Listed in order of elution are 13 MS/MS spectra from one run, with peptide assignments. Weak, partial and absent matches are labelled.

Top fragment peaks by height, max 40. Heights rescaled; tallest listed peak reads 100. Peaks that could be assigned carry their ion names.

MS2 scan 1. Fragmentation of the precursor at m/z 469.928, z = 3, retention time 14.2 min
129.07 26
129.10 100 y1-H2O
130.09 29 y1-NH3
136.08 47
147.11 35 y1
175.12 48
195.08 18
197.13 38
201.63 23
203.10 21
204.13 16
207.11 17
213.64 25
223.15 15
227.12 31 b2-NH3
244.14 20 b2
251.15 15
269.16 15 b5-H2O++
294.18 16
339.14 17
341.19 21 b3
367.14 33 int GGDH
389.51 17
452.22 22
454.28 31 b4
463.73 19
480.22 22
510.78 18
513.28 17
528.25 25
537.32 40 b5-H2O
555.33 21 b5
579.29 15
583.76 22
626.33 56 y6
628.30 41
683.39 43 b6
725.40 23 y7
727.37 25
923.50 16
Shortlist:
1. SRPLTQVGGDHIK (99%)
Chemical formula: C60H102N20O19; Precursor neutral mass: 1406.762 Da; Order not fixed by the main ion series: S1-R2, G8-I12

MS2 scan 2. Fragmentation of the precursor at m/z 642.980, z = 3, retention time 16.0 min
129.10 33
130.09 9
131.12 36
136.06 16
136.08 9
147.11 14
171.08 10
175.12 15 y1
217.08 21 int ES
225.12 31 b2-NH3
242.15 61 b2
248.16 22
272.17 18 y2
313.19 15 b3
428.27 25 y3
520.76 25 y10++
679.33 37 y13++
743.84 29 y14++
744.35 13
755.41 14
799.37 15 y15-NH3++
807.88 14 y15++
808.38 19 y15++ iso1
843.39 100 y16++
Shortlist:
1. LQAQESTEGPGTGQDRPR (90%)
Chemical formula: C77H127N27O31; Precursor neutral mass: 1925.918 Da; Order not fixed by the main ion series: L1-Q2, S6-E8, G9-D15

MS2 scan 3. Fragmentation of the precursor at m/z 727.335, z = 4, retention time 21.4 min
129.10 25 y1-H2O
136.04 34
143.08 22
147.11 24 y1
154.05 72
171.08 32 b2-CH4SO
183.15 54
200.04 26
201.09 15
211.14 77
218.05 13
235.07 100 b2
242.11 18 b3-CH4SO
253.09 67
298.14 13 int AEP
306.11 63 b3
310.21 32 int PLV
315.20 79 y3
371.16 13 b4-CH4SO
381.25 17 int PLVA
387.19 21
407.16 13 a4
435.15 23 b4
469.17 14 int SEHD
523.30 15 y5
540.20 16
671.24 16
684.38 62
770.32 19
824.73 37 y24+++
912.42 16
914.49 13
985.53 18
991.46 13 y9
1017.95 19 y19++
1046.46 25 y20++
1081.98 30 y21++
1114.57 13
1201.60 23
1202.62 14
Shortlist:
1. SM[Oxidation]AEPLVAGPDEKGETSAESEHDAHPAK (90%)
Chemical formula: C120H188N34O48S; Precursor neutral mass: 2905.311 Da; Order not fixed by the main ion series: S1-M2, P5-V7, P10-E19, S20-D23, A24-H25, P26-A27

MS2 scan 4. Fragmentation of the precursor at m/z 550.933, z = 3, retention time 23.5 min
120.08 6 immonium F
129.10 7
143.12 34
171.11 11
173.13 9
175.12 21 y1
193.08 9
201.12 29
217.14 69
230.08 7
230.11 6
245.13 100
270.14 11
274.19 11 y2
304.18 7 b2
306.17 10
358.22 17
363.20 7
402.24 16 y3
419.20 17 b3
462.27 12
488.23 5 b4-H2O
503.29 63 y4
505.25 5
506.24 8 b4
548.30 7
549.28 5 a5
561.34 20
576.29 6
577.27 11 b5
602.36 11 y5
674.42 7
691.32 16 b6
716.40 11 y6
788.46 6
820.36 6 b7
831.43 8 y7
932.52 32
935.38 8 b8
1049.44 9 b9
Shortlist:
1. RFN[Deamidated]SANEDNVTQVR (95%)
Chemical formula: C67H107N23O26; Precursor neutral mass: 1649.777 Da; Order not fixed by the main ion series: R1-F2

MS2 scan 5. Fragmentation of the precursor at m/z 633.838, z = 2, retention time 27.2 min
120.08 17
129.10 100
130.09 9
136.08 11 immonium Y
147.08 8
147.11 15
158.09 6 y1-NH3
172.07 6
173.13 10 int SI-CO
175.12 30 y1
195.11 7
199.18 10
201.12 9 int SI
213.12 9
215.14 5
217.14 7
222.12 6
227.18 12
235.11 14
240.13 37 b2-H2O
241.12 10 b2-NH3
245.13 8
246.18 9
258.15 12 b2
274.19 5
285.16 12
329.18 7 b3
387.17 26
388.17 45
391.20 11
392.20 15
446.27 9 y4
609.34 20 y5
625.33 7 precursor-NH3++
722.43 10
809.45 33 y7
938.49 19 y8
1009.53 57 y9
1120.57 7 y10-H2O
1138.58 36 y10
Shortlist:
1. KEAESIYSLAR (99%)
Chemical formula: C55H91N15O19; Precursor neutral mass: 1265.661 Da; Order not fixed by the main ion series: S5-I6, S8-A10

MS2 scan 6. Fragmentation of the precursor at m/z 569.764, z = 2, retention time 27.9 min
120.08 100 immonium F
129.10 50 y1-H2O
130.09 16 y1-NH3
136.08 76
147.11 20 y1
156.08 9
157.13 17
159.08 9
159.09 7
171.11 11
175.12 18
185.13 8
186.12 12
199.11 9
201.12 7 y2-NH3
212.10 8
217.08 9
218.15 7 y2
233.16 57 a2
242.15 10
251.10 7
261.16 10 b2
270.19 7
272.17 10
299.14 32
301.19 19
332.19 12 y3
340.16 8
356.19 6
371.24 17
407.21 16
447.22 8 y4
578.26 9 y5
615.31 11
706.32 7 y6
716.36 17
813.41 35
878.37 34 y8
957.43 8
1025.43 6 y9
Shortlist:
1. LFGDQMDNAK (99%)
Chemical formula: C48H75N13O17S; Precursor neutral mass: 1137.513 Da; Order not fixed by the main ion series: G3-D4

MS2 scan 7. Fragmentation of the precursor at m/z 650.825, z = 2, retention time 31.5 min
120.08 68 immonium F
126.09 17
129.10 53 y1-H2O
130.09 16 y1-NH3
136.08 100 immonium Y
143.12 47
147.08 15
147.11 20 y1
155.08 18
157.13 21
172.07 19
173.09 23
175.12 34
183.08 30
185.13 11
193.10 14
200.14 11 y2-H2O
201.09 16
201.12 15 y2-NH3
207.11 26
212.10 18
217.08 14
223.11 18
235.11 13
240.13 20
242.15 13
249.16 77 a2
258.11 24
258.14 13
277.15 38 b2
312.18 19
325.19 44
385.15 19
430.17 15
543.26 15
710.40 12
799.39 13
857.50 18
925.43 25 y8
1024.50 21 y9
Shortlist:
1. IYVSESFQEAK (75%)
Precursor neutral mass: 1299.635 Da

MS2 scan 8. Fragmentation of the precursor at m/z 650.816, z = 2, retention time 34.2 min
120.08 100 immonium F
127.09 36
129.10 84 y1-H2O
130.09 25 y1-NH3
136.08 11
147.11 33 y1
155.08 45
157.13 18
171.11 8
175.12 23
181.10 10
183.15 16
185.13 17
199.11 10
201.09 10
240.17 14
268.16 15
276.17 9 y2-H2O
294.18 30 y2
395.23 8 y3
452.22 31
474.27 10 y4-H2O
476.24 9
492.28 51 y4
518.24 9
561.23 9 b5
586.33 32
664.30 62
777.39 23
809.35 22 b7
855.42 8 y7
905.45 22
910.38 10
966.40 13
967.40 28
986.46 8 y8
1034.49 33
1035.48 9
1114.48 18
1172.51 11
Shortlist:
1. KGEMDTFPTFK (99%)
Chemical formula: C59H89N13O18S; Precursor neutral mass: 1299.617 Da; Order not fixed by the main ion series: K1-E3, T6-F7

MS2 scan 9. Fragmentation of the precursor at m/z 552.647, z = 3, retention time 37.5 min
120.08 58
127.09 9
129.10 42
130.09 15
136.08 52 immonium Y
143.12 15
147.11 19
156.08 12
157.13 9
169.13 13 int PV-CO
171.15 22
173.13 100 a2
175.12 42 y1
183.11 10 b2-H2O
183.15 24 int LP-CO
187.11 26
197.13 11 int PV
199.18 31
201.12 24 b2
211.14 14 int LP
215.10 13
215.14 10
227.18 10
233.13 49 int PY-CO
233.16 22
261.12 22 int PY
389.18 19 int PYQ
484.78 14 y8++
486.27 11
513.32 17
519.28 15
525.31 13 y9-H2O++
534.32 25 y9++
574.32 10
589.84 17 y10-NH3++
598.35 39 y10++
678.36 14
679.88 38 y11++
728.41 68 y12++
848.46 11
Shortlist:
1. SLPYQVVEVNPVRR (90%)
Chemical formula: C74H122N22O21; Precursor neutral mass: 1654.919 Da; Order not fixed by the main ion series: S1-L2, V7-R13

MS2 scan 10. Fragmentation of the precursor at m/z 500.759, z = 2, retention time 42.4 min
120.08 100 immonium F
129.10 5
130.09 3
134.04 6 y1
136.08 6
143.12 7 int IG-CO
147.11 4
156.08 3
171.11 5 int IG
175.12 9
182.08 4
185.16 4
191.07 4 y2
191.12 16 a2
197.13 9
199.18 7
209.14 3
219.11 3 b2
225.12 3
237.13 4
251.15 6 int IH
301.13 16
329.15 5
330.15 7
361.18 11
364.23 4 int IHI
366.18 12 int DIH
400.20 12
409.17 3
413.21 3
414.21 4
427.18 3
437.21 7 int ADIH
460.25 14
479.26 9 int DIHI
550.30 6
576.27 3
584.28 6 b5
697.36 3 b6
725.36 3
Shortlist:
1. FADIHIIGD (65%)
Precursor neutral mass: 999.503 Da

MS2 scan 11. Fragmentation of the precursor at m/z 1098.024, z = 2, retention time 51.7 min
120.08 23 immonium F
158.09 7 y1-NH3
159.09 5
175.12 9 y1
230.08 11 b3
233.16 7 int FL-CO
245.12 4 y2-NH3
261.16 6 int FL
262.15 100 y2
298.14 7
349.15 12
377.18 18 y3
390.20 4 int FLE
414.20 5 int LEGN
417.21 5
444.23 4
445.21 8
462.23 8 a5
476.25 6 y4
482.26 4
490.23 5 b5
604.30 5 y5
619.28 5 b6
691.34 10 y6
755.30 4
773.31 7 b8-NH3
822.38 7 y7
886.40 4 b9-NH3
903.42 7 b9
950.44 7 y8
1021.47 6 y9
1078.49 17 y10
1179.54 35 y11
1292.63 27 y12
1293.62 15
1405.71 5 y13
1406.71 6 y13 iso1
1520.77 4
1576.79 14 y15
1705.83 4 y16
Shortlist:
1. GGDFLEGNIITGAQMSQVN[Deamidated]SR (99%)
Chemical formula: C91H147N27O34S; Precursor neutral mass: 2194.033 Da; Order not fixed by the main ion series: G1-D3, F4-L5, G7-N8

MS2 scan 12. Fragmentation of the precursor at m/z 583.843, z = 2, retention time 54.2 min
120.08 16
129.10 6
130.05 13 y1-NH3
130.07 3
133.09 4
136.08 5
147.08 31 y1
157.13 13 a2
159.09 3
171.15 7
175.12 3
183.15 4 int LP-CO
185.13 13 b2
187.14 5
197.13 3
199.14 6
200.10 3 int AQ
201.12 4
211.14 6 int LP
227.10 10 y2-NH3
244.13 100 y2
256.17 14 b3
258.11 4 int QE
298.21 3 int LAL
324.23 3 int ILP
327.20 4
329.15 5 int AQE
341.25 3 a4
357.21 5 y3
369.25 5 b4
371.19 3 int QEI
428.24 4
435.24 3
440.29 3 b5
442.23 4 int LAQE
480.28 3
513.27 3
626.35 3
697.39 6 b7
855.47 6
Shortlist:
1. ALALAQEILPQ (99%)
Chemical formula: C53H91N13O16; Precursor neutral mass: 1165.671 Da; Order not fixed by the main ion series: A1-L2, Q6-E7

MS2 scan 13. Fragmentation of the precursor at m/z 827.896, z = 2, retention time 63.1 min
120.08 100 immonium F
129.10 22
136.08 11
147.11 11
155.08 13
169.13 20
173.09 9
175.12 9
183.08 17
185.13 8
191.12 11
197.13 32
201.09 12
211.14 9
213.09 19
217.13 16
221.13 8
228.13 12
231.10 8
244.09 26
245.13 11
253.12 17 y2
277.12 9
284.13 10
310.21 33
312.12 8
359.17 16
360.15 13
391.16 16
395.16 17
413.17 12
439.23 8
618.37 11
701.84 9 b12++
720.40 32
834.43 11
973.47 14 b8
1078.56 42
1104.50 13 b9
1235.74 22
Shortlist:
1. KDVLQEMEMLNAFS (60%)
Precursor neutral mass: 1653.777 Da

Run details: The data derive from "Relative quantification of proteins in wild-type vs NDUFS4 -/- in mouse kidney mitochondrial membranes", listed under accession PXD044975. The biological source of the sample is Mus musculus. The study examines how loss of complex I subunit NDUFS4, in a mouse model of Leigh syndrome, affects complex I structure, assembly and function. This dataset gives label-free relative quantification of proteins in kidney mitochondrial membranes from wild-type and ndufs4 knockout littermates, with repeated injections of one sample per genotype. Kidney mitochondrial membranes (20 µg) digested with trypsin in 0.5% deoxycholate for 48 h; deoxycholate removed by ethyl acetate extraction; nano C18 reverse-phase LC, 84 min gradient; Q Exactive Plus, HCD top-10 DDA, label-free. Sample details: material: kidney mitochondrial membranes; genotype: wild type; health: healthy; time: age 4-5 weeks. Protein cleavage by trypsin. The spectra were recorded with HCD fragmentation.